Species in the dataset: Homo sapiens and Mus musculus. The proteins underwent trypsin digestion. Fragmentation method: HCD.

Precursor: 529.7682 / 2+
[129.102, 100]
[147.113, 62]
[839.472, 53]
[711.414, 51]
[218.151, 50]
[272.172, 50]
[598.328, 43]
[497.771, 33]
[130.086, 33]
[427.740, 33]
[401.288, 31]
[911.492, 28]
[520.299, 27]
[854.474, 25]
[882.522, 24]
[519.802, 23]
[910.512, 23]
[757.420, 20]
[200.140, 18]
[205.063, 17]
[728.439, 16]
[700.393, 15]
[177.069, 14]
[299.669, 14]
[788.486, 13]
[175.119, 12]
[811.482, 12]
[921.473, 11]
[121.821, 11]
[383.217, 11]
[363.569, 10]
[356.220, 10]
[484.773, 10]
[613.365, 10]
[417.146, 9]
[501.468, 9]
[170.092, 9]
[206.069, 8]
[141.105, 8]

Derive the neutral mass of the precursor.
Result 1057.522 Da; calc: (m/z − 1.00728) × 2.

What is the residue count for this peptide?
Residues: 12.

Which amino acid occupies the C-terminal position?
The residue is lysine (K).

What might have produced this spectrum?
M(ox)GPGSGPGALAK
ID confidence: 0.99

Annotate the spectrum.
147.113: y1
218.151: y2
613.365: y7
700.393: y8
757.420: y9
854.474: y10
427.740: y10++
911.492: y11
205.063: b2
129.102: y1-H2O
130.086: y1-NH3
200.140: y2-H2O
177.069: a2
497.771: precursor-CH4SO++

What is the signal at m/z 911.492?
The identity of the m/z 911.492 peak is y11: the last 11 residues (GPGSGPGALAK), charge 1+.

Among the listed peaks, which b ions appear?
b2.

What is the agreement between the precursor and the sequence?
Against the calculated m/z of 529.7686, the error is -0.7 ppm.